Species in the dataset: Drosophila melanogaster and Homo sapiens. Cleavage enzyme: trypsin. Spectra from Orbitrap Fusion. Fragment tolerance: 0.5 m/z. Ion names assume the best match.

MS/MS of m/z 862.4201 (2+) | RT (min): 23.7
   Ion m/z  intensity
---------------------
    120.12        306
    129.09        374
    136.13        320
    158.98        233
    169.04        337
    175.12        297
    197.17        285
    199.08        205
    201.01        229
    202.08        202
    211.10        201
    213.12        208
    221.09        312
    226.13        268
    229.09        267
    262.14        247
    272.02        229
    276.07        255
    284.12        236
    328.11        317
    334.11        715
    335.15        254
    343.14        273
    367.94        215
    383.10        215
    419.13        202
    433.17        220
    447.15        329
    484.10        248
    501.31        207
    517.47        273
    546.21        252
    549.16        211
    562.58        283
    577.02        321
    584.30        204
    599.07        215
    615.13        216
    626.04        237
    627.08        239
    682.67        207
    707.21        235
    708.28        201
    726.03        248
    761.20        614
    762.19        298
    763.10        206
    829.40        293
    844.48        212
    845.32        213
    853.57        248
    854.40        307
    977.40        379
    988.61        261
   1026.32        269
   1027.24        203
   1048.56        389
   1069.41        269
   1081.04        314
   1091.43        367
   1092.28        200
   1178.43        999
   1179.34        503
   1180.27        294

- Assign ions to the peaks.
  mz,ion
175.12,y1
221.09,b2
262.14,y2
334.11,b3
419.13,a4
447.15,b4
546.21,b5 or y9++
761.20,y6
762.19,y6 13C
845.32,b8-NH3 or y7-NH3
853.57,parent-H2O++
854.40,parent-NH3++
977.40,y8
1091.43,y9
1092.28,y9 13C
1178.43,y10
1179.34,y10 13C

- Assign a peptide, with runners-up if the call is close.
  {"YGILVSNDTPEC[Carbamidomethyl]LSR": "99%"}

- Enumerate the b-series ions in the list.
  b2, b3 and b4.

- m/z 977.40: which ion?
  m/z 977.40, ion y8, the last 8 residues (DTPECLSR), charge 1+.